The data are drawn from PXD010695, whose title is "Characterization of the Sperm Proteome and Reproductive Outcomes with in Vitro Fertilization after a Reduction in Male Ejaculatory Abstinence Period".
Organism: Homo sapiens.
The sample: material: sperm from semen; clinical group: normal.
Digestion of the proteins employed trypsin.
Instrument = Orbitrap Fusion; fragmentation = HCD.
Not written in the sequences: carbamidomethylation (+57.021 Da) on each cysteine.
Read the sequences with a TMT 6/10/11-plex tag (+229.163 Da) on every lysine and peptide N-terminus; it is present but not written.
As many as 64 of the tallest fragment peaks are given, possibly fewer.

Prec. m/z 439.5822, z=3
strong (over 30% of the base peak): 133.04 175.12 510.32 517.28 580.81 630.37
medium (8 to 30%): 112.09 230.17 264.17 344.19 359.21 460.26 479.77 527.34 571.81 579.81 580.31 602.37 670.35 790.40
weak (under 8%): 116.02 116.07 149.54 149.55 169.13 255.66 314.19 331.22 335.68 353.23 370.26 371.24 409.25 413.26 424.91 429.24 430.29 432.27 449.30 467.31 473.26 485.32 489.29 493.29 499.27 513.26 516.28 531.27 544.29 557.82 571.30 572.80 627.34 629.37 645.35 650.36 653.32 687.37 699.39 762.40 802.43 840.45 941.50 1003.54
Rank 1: ETGICPVRR (very strong)
Intensity explained: 76%
Bonds covered: 8 of 8
Source protein: Axonemal dynein light intermediate polypeptide 1 (DNALI1, O14645)
Residues: 117-125
Species: Homo sapiens
Peak labels: {"immonium R-NH3": 112.09, "immonium C(cam)": 133.04, "y1": 175.12, "tag ion": 230.17, "y4-NH3 2+": 255.66, "y4 2+": 264.17, "y2-NH3": 314.19, "y2": 331.22, "y5-NH3 2+": 335.68, "y5 2+": 344.19, "internal PVR": 353.23, "b1": 359.21, "y3-NH3": 413.26, "y7 2+": 429.24, "y3": 430.29, "a2": 432.27, "b2": 460.26, "y8 2+": 479.77, "a3": 489.29, "b3-H2O": 499.27, "y4-NH3": 510.32, "internal CPVR": 513.26, "b3": 517.28, "y4": 527.34, "b8 2+": 571.81, "a4": 602.37, "b4": 630.37, "y5-NH3": 670.35, "y5": 687.37, "a5": 762.40, "b5": 790.40, "y7-NH3": 840.45, "y8-NH3": 941.50}